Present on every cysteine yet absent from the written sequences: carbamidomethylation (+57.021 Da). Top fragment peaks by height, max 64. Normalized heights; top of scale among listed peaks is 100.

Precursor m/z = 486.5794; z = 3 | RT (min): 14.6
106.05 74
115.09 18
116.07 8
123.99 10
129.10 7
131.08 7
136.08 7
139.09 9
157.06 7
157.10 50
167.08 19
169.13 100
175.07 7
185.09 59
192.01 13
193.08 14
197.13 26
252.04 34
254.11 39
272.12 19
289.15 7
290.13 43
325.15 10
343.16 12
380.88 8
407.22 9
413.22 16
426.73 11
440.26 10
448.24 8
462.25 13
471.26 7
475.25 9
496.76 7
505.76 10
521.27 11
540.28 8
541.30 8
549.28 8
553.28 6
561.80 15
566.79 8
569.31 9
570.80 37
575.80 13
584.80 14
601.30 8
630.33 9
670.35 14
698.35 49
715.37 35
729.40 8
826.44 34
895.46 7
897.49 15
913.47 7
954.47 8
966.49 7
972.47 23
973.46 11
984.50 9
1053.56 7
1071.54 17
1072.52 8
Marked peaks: y1 (106.05); PS-CO internal (157.10); PS-H2O internal (167.08); a2 (169.13); y2-H2O (175.07); PS internal (185.09); y2 (193.08); b2 (197.13); y3-H2O (272.12); y3 (290.13); y4-H2O (343.16); b4 (440.26); b8++ (462.25); b9-H2O++ (496.76); b9++ (505.76); b10-H2O++ (540.28); b10++ (549.28); b5 (569.31); b11-H2O++ (575.80); b11++ (584.80); a6 (670.35); b6 (698.35); b7 (826.44)
Candidate sequences:
#1 PVSREEKPSSAPSS	99%
Theoretical neutral mass: 1456.7158 Da | Mass error: +0.4 ppm | Share of listed intensity explained: 55% | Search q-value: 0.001 | Taxon: Mus musculus | Peptide ends: one end was not made by the enzyme

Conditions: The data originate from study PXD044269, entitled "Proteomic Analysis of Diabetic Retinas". Sample source (organism): Mus musculus. Experimental condition: strain: C57BL/6J; material: retina; extract: global proteome (no glycan enrichment). Digested with trypsin. Instrument = LTQ Orbitrap Velos; fragmentation = HCD.